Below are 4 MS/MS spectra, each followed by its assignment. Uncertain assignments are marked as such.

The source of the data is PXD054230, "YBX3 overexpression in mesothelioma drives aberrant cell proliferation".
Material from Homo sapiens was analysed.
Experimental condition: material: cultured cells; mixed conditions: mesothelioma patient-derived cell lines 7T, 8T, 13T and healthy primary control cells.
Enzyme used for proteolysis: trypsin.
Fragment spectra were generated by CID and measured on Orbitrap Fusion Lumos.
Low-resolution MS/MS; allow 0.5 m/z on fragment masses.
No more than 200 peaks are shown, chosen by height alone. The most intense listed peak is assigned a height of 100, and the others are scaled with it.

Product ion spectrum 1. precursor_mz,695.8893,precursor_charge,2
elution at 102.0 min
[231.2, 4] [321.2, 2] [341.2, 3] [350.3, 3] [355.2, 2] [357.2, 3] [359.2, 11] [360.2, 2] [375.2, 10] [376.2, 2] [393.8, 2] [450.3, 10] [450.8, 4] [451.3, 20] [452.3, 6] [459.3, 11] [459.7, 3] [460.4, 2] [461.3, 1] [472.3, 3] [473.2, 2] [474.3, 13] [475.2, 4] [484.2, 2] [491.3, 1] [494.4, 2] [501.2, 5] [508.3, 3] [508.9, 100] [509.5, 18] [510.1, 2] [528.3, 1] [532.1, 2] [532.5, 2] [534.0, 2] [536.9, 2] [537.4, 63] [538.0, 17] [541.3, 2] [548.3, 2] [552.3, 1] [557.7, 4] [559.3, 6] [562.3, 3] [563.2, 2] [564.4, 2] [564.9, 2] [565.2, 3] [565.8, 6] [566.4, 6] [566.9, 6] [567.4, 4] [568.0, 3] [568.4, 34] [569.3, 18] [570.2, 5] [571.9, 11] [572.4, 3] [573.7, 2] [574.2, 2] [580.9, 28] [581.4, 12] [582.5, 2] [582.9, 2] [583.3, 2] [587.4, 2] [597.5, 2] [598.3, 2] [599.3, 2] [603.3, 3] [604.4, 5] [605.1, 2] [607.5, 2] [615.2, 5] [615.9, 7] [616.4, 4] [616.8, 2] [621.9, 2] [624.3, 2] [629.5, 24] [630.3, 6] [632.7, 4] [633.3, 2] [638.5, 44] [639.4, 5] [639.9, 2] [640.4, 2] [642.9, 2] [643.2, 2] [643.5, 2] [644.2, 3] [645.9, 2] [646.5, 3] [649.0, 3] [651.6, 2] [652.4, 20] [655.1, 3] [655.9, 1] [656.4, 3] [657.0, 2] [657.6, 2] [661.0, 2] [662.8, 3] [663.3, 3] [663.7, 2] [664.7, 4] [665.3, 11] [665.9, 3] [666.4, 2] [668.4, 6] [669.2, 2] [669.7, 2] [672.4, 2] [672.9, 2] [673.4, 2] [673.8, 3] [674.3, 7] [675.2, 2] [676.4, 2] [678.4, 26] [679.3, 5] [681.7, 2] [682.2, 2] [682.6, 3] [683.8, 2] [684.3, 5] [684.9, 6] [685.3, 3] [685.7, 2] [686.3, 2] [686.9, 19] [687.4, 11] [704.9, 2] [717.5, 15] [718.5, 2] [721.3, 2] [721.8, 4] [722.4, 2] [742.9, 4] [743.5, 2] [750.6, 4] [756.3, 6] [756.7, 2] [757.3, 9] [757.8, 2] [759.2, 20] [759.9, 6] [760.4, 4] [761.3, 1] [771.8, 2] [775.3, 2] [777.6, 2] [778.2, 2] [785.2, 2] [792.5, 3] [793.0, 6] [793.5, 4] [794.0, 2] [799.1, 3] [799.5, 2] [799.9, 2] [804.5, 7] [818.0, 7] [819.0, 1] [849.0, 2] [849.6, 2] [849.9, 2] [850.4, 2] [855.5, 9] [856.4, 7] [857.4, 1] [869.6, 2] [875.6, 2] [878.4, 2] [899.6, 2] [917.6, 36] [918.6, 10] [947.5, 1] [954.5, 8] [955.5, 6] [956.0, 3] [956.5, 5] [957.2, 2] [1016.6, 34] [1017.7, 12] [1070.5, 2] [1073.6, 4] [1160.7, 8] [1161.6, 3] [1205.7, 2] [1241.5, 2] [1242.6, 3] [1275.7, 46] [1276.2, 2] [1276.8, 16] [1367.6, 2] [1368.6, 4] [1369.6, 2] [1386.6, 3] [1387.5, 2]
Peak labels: 231.2 -> y2+ | 375.2 -> y4+ | 674.3 -> y7+ | 604.4 -> b3+ | 717.5 -> b4+ | 804.5 -> b5+ | 917.6 -> b6+ | 1016.6 -> b7+ | 1073.6 -> b8+ | 1160.7 -> b9+ | 1275.7 -> b10+ | 357.2 -> y4-H2O+ | 656.4 -> y7-H2O+ | 474.3 -> y5+ or b2-NH3+ | 686.9 -> prec-H2O++ | 376.2 -> y4+ isotope | 675.2 -> y7+ isotope | 718.5 -> b4+ isotope | 918.6 -> b6+ isotope | 1017.7 -> b7+ isotope | 1161.6 -> b9+ isotope
Putative peptide: [TMTpro]-N[Deamidated]ALLSLVGSDP (0.95)
Chemical formula: C55[13C]7H104N12[15N]2O21
Mass error: -2.6 ppm
Measured neutral mass: 1389.764 Da

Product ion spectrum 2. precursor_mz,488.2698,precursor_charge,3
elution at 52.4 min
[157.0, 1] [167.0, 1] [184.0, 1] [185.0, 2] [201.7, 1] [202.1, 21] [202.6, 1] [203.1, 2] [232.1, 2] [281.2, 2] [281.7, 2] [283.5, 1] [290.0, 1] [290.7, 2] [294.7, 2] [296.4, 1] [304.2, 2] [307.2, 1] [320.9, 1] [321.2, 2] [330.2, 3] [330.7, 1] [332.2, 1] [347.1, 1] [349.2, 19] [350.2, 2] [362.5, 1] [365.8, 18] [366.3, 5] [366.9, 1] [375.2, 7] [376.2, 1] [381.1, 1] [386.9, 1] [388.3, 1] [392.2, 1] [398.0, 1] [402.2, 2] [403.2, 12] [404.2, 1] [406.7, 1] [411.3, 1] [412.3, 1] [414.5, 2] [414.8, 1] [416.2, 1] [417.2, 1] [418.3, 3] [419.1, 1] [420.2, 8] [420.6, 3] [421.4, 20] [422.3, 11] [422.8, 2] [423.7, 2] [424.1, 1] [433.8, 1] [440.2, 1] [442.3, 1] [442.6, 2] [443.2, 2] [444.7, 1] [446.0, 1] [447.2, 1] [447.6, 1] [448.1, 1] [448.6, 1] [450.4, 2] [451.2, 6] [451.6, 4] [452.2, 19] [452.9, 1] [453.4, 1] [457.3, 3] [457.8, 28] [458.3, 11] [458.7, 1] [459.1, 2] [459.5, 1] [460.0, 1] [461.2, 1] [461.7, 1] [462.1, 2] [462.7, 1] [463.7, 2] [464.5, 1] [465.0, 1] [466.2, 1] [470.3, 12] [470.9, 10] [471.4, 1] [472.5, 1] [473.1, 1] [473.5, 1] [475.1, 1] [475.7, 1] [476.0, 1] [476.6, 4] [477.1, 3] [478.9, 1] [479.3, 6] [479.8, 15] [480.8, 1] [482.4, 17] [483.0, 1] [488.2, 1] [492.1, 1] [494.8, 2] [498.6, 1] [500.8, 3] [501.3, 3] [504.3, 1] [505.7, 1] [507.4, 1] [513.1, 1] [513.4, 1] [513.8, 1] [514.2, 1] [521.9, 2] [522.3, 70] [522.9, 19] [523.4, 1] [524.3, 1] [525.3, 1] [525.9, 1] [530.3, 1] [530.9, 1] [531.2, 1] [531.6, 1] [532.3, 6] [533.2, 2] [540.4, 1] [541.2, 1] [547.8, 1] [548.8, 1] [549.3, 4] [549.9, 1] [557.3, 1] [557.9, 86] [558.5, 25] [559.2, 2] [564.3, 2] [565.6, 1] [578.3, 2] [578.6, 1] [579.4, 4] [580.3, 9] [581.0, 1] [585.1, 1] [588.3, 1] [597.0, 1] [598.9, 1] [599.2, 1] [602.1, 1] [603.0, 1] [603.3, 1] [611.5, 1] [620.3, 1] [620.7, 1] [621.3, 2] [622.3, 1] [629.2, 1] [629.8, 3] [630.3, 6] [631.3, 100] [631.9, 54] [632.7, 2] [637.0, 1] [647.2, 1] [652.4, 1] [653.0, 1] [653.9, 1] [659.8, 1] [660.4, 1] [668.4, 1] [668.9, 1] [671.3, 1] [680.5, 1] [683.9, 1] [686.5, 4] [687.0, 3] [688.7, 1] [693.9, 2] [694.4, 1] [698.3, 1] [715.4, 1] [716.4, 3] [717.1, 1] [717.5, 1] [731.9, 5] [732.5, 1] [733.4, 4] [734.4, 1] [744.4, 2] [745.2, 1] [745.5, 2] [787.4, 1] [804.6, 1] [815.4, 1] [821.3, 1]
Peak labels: 451.2 -> y1+ | 365.8 -> y4++ | 457.8 -> y6++ | 522.3 -> y7++ | 557.9 -> y8++ | 631.3 -> y9++ | 421.4 -> y9+++ | 202.1 -> b2+ | 349.2 -> b3+ | 420.2 -> b4+ | 549.3 -> b5+ | 733.4 -> b7+ | 185.0 -> b2-NH3+ | 403.2 -> b4-NH3+ or b8++ | 482.4 -> prec-H2O+++ | 350.2 -> b3+ isotope | 734.4 -> b7+ isotope
Putative peptide: SNFAEALAAHK[TMTpro] (0.99)
Chemical formula: C59[13C]7H104N16[15N]2O19
Mass error: -1.7 ppm
Source protein: Protein disulfide-isomerase (P4HB, P07237)
Measured neutral mass: 1461.788 Da

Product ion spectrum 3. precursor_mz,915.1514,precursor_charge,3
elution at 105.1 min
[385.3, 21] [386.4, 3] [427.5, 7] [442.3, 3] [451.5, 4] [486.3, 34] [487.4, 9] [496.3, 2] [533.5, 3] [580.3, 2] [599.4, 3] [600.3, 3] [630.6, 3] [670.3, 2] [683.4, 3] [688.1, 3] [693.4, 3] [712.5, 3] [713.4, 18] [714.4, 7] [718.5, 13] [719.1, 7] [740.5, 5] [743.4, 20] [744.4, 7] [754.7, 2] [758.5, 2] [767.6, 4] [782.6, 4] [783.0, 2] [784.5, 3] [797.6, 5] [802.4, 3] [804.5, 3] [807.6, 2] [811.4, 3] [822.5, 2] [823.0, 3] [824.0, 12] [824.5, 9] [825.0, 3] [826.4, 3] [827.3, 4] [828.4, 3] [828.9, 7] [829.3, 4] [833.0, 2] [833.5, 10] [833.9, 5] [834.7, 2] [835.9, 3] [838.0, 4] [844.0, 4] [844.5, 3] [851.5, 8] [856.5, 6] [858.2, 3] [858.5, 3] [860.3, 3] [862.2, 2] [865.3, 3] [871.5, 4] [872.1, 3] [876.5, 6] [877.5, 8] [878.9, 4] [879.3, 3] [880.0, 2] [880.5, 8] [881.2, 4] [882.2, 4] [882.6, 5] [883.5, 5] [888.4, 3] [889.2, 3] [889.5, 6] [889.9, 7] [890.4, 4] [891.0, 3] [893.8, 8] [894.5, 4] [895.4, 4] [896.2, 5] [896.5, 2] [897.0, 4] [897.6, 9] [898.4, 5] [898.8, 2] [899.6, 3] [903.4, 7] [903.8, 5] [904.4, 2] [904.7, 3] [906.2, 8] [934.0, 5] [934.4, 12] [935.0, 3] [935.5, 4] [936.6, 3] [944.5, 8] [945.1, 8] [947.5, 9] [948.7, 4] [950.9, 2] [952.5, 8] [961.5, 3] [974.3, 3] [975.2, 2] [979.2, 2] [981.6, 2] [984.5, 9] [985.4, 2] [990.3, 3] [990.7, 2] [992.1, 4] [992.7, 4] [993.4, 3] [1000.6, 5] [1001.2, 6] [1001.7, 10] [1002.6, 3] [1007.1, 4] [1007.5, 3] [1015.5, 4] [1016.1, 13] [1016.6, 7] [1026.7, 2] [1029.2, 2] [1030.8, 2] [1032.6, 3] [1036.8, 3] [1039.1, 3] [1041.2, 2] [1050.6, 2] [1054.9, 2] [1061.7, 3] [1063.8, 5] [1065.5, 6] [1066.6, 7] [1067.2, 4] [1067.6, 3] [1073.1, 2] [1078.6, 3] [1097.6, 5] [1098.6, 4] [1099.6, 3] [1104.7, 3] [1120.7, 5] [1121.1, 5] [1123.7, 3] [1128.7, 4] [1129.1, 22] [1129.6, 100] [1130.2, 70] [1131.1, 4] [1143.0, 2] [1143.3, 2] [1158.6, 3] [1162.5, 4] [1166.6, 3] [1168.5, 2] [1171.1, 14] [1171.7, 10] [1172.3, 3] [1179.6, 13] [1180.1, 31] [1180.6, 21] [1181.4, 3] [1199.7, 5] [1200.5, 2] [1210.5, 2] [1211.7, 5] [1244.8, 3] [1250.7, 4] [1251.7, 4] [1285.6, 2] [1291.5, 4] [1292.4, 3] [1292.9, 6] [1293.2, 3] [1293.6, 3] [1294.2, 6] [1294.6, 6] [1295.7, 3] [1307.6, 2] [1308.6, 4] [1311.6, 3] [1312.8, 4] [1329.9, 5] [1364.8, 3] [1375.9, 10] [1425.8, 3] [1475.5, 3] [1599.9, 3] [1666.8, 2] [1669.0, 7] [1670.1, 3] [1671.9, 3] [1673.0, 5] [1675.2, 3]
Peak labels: 385.3 -> y3+ | 486.3 -> y4+ | 599.4 -> y5+ | 713.4 -> y6+ | 876.5 -> y7+ | 947.5 -> y8+ | 1078.6 -> y9+ | 1179.6 -> y10+ | 580.3 -> b2+ | 693.4 -> b3+ | 952.5 -> b5+ | 1065.5 -> b6+ | 1250.7 -> b8+ | 1364.8 -> b9+ | 718.5 -> b10++ | 1129.1 -> b17++ | 1180.1 -> b18++ | 824.0 -> b12-H2O++ | 934.4 -> b14++ or b5-H2O+ | 386.4 -> y3+ isotope | 487.4 -> y4+ isotope | 714.4 -> y6+ isotope
Putative peptide: [TMTpro]-FQLC[Carbamidomethyl]VLGQNAQTMAYNITPLR as its M+1 isotope (0.70) or [TMTpro]-FQLC[Carbamidomethyl]VLGQNAQ[Deamidated]TMAYNITPLR (0.10) or [TMTpro]-FQLC[Carbamidomethyl]VLGQN[Deamidated]AQTMAYNITPLR (0.05)
The 1 Da shift has two readings: isotope or deamidation.
Source protein: Cold shock domain-containing protein E1 (CSDE1, O75534)
Measured neutral mass: 2742.432 Da (M+1 peak)

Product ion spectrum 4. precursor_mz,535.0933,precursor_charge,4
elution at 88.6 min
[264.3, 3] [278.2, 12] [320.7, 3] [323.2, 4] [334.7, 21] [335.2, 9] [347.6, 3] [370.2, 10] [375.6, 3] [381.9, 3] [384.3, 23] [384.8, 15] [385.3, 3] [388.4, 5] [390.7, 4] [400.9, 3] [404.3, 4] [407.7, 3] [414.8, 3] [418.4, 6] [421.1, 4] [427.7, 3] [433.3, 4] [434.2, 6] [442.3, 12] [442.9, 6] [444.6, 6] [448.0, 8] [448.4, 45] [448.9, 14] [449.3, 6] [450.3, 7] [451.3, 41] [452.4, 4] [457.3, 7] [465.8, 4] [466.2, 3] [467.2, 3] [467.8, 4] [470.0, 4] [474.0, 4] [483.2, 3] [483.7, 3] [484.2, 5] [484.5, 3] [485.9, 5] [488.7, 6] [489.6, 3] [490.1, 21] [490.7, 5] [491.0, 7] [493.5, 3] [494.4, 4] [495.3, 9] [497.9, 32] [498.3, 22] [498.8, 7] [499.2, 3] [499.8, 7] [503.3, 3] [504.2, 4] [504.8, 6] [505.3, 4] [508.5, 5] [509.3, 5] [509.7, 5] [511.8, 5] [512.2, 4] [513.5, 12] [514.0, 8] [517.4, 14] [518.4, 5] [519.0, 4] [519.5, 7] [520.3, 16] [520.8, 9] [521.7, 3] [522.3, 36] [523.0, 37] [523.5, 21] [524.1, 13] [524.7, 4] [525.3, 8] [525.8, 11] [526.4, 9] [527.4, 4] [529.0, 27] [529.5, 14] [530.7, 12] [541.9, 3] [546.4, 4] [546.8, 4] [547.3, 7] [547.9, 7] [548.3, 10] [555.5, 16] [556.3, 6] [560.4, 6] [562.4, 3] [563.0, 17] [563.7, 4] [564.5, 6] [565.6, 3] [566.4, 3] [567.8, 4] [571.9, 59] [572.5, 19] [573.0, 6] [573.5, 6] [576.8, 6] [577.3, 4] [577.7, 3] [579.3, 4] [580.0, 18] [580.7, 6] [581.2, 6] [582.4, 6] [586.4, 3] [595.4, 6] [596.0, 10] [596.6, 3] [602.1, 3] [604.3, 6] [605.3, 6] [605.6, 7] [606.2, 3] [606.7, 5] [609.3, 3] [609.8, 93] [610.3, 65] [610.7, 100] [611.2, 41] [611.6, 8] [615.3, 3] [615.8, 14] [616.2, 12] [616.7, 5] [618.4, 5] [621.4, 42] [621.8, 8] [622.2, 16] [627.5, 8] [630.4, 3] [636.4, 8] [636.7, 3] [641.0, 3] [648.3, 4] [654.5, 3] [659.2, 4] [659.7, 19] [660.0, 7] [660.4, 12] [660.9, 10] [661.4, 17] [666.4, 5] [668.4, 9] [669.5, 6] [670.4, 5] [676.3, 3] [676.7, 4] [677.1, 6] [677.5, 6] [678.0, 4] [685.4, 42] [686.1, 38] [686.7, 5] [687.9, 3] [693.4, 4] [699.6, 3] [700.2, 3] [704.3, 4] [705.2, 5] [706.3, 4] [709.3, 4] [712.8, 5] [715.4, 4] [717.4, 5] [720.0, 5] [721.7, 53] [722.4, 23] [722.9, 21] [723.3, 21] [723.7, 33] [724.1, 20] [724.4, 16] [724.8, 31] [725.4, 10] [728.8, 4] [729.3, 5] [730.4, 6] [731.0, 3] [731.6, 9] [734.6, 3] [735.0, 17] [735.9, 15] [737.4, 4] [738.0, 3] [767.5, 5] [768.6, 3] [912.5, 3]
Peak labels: 451.3 -> y1+ | 522.3 -> y3++ | 571.9 -> y4++ | 621.4 -> y5++ | 685.4 -> y6++ | 735.0 -> y7++ | 555.5 -> b2+ | 278.2 -> b2++ | 668.4 -> b3+ | 334.7 -> b3++ | 384.3 -> b4++ | 448.4 -> b5++ | 497.9 -> b6++ | 452.4 -> y1+ isotope | 556.3 -> b2+ isotope
Putative peptide: [TMTpro]-LHIVQVVC[Carbamidomethyl]K[TMTpro]K[TMTpro] as its M+1 isotope (0.99)
Chemical formula: C79[13C]21H173N19[15N]6O22S
Source protein: Chloride intracellular channel protein 1 (CLIC1, O00299)
Measured neutral mass: 2136.344 Da (M+1 peak)